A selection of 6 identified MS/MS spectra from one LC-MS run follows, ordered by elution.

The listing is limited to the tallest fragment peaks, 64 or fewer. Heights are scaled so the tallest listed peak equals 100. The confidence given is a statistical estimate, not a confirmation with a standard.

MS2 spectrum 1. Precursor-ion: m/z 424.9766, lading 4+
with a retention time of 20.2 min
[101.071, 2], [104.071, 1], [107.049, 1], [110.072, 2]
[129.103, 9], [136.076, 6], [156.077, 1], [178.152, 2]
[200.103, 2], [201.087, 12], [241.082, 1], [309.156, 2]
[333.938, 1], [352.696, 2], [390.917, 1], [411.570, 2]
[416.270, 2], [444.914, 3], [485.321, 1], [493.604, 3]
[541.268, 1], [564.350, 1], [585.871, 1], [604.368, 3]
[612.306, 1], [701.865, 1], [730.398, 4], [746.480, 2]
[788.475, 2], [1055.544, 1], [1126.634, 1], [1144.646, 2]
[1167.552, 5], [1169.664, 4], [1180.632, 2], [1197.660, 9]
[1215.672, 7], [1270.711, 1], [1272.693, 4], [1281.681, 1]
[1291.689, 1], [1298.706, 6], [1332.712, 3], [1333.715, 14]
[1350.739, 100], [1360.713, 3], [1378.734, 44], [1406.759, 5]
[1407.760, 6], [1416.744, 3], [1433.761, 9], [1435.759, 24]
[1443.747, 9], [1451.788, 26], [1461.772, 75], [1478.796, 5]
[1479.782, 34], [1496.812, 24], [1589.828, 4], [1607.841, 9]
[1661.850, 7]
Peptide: RRKSSDRKGGSYTQA
Confidence: 90%
Could also be: none found
Peak assignments:
101.07,imm Q
136.08,imm Y
200.10,y2-H2O
201.09,y2-NH3
730.40,b6
1197.66,b11-H2O
1215.67,b11
1350.74,a12
1360.71,b12-H2O
1378.73,b12
1451.79,a13
1461.77,b13-H2O
1479.78,b13
1589.83,b14-H2O
1607.84,b14

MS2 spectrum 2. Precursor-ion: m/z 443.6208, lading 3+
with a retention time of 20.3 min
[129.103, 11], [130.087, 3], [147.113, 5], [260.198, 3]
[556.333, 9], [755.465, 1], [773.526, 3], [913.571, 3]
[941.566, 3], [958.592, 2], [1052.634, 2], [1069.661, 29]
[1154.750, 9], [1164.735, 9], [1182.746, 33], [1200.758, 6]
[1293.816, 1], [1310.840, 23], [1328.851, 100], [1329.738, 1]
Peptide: RRKDAKSVKIK
Confidence: 99%
Could also be: none found
Peak assignments:
129.10,y1-H2O
130.09,y1-NH3
147.11,y1
260.20,y2
556.33,b4
755.47,b6
773.53,y7
913.57,a8
941.57,b8
1052.63,b9-NH3
1069.66,b9
1154.75,y10-H2O
1164.74,b10-H2O
1182.75,b10
1328.85,p

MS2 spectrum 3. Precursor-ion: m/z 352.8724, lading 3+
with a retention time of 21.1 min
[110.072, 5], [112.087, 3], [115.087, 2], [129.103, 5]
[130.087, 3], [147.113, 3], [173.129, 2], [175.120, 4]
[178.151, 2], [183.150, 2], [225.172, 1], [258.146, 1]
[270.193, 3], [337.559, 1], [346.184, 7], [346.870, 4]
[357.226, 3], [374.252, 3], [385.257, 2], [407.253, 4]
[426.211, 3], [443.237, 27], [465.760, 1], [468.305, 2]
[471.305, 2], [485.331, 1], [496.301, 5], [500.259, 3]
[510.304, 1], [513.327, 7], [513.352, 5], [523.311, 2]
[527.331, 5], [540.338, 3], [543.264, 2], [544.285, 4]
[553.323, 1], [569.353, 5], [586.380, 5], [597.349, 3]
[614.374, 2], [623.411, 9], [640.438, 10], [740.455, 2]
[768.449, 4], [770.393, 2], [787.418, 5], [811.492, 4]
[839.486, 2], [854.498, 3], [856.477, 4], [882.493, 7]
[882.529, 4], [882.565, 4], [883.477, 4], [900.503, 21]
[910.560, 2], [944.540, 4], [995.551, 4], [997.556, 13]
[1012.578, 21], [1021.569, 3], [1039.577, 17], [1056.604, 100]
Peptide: RLSRTPGNR
Confidence: 99%
Could also be: none found
Peak assignments:
112.09,imm R-NH3
175.12,y1
270.19,b2
346.18,y3
346.87,p-H2O³⁺
357.23,b3
426.21,y4-NH3
443.24,y4
485.33,a4
496.30,b4-NH3
513.33,b4
544.29,y5
586.38,a5
597.35,b5-NH3
614.37,b5
740.46,a7
768.45,b7
770.39,y7-NH3
787.42,y7
854.50,a8
882.49,b8
883.48,y8-NH3
900.50,y8
1056.60,p

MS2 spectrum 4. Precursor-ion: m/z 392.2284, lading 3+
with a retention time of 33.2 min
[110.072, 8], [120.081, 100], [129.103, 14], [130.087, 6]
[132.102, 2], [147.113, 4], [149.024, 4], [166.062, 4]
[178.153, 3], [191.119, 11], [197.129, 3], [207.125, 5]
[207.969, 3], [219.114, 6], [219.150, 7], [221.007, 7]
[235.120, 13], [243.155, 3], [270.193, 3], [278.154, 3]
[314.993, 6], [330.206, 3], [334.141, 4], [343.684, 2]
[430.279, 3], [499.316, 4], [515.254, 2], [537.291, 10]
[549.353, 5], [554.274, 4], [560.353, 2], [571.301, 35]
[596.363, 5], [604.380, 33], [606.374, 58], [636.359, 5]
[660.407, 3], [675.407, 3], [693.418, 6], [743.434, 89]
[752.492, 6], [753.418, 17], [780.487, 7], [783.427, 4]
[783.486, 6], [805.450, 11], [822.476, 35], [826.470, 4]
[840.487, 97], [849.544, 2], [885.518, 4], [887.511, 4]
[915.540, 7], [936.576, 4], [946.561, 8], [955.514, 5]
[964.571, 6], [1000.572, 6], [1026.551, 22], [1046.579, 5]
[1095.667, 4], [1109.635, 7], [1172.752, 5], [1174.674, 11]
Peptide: RIWDVRTTK
Confidence: 90%
Could also be: none found
Peak assignments:
129.10,y1-H2O
130.09,y1-NH3
147.11,y1
270.19,b2
554.27,b4-NH3
571.30,b4
604.38,y5
826.47,b6
1174.67,p

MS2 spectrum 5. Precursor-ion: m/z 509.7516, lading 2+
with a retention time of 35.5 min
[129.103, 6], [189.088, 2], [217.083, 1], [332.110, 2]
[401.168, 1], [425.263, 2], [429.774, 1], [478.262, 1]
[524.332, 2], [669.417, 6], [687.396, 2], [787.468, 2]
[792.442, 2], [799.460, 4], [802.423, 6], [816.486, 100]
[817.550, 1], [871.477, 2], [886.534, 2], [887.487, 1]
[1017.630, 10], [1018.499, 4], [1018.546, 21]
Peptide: SEDYVHRI
Confidence: 90%
Could also be: none found
Peak assignments:
189.09,a2
217.08,b2
332.11,b3
425.26,y3
524.33,y4
687.40,y5
802.42,y6
1018.50,p

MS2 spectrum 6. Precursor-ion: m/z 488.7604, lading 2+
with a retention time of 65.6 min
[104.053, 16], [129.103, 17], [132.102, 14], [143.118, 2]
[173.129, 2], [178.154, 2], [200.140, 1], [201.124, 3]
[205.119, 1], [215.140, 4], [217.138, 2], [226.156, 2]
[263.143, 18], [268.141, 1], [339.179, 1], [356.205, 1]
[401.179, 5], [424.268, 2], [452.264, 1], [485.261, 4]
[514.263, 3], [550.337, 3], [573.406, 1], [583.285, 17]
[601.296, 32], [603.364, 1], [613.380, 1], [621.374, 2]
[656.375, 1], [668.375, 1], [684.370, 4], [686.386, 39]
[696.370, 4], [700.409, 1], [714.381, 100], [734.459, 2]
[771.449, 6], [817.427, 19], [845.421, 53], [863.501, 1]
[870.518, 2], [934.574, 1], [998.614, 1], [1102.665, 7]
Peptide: REDISIMI
Confidence: 99%
Could also be: none found
Peak assignments:
104.05,imm M
132.10,y1
173.13,IS-CO internal
201.12,IS internal
263.14,y2
268.14,b2-H2O
401.18,b3
514.26,b4
583.29,b5-H2O
601.30,b5
686.39,a6
696.37,b6-H2O
714.38,b6
817.43,a7
845.42,b7

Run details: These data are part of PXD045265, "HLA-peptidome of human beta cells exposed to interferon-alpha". The analysed material came from Homo sapiens. Immunopeptidomics of the human ECN90 beta-cell line, resting or exposed to interferon-alpha, to see how the cytokine changes the HLA class I peptide repertoire. Only interferon-alpha-treated runs are present in this subset, with biological replicates split into odd and even HPLC fractions. Recorded for this sample: strain: ECN90 beta-cell line; material: pancreatic beta cells; treatment: interferon-alpha; fraction: odd HPLC fractions pool. Enzyme: none (no digestion step). The peptides were measured on Q Exactive HF.